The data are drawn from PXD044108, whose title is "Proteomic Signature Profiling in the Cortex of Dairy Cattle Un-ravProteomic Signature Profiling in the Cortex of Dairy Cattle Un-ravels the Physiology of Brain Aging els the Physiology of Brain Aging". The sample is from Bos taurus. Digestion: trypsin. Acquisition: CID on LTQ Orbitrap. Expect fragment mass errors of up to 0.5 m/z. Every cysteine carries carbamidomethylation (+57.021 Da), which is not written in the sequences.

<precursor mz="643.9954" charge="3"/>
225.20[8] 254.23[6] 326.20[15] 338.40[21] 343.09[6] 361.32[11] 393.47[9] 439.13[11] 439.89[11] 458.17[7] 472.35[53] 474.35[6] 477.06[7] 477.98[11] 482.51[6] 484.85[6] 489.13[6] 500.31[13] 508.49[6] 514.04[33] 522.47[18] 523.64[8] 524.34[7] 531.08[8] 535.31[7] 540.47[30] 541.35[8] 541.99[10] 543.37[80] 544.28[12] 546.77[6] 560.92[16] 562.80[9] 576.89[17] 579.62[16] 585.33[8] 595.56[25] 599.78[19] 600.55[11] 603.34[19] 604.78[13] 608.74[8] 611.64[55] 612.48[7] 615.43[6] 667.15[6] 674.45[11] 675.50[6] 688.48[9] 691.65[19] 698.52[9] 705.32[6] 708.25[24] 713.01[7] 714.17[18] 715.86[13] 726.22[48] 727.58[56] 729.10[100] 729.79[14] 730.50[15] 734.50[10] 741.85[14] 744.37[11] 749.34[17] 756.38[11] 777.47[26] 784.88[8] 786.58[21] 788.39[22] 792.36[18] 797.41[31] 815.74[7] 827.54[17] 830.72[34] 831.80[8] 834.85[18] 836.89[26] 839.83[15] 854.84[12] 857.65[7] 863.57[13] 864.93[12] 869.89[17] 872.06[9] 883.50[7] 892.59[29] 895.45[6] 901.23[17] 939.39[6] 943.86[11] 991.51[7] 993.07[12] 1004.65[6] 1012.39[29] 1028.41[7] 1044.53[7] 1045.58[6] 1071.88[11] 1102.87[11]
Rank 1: DAATIMQPYFTSSGLVTK
P(correct): 0.99
Mods: none
Chemical formula: C86H136N20O28S
Precursor mass error: +4.7 ppm
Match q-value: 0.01
From protein: Cytoplasmic dynein 1 heavy chain 1 (DYNC1H1, E1BDX8)
Location: 2443-2460
Species: Bos taurus
Ions assigned:
- b5, 472.35
- b6-H2O, 585.33
- b6, 603.34
- b11-H2O++, 611.64
- y7-NH3, 674.45
- y7-NH3 M+1, 675.50
- y7, 691.65
- y14++, 786.58
- y8 or b15++, 792.36
- b17-H2O++, 883.50
- b17++, 892.59
- y9, 939.39
- b9, 991.51